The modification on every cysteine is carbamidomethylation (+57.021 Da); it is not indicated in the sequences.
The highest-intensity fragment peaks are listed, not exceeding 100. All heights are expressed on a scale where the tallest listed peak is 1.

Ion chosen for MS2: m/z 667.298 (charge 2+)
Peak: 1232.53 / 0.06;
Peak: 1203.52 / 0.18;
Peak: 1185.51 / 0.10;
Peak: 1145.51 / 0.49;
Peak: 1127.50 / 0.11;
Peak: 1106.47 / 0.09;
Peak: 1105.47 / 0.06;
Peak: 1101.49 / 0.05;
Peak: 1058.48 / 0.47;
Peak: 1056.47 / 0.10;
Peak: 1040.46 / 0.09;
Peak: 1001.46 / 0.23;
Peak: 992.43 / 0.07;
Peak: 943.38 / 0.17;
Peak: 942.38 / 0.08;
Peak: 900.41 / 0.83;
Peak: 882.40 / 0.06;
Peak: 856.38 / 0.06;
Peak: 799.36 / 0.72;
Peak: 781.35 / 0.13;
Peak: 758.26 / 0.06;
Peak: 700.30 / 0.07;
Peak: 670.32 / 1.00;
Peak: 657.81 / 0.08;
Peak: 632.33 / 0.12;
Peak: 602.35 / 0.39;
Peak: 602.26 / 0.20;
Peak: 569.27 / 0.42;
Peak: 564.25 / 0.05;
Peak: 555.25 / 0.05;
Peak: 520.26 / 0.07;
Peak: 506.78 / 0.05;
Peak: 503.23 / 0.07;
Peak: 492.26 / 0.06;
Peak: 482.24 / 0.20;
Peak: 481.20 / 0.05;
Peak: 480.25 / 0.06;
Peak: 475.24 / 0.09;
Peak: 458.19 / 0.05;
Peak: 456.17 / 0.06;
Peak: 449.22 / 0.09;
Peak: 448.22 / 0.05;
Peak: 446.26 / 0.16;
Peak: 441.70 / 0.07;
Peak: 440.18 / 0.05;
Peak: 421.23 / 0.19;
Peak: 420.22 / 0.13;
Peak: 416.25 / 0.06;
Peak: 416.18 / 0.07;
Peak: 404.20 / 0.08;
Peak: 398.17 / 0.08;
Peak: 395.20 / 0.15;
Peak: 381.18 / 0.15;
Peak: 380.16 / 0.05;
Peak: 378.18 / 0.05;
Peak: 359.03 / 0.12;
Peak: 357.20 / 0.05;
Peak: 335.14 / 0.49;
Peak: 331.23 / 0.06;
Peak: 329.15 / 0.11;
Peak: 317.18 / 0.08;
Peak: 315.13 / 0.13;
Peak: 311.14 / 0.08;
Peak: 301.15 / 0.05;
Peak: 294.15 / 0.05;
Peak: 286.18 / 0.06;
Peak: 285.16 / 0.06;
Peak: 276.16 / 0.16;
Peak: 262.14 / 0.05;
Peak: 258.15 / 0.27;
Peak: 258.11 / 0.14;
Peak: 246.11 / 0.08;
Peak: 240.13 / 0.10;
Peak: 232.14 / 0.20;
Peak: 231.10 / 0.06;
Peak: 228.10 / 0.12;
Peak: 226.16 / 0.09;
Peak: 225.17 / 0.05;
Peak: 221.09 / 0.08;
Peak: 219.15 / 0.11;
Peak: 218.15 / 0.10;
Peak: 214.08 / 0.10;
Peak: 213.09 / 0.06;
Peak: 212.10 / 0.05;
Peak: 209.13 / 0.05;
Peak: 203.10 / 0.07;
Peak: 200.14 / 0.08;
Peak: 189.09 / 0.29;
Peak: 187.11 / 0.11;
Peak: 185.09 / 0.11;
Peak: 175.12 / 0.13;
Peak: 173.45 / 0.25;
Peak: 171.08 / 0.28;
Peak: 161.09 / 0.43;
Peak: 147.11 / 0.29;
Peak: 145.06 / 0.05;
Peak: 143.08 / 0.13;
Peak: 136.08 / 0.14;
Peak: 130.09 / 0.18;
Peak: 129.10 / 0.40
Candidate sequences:
  TSSGTTETSSYGR (confident, 99%)
Modifications: none
Matched intensity: 51%
Cleavages seen: 12 of 12
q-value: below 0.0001
Species: Fusobacterium nucleatum
Observed mass: 1332.581 Da
Order not shown by the fragments: none
Peak labels:
mz,ion
670.32,y6+
900.41,y8+
799.36,y7+
1145.51,y11+
1058.48,y10+
161.09,a2+
569.27,y5+
189.09,b2+
171.08,b2-H2O+
1001.46,y9+
232.14,y2+
482.24,y4+
395.20,y3+
258.11,b3-H2O+
136.08,Y immonium
175.12,y1+
315.13,b4-H2O+
781.35,y7-H2O+
228.10,internal SGT-H2O
1127.50,y11-H2O+
185.09,internal TT-H2O
1040.46,y10-H2O+
246.11,internal SGT
221.09,internal YG
441.70,y8-H2O++
416.18,b5-H2O+
203.10,internal TT
213.09,internal TE-H2O
1232.53,y12+
882.40,y8-H2O+
231.10,internal TE
145.06,internal SG
564.25,y11-H2O++
378.18,y3-NH3+

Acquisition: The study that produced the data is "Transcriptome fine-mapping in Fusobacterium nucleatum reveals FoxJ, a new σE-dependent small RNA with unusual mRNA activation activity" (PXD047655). This one is from Fusobacterium nucleatum subsp. nucleatum ATCC 23726. Sample conditions: strain: ATCC 23726; material: cells; genome: NZ_CP028109.1. Cleavage enzyme: trypsin. The spectra come from Orbitrap Fusion, and fragmentation was by HCD.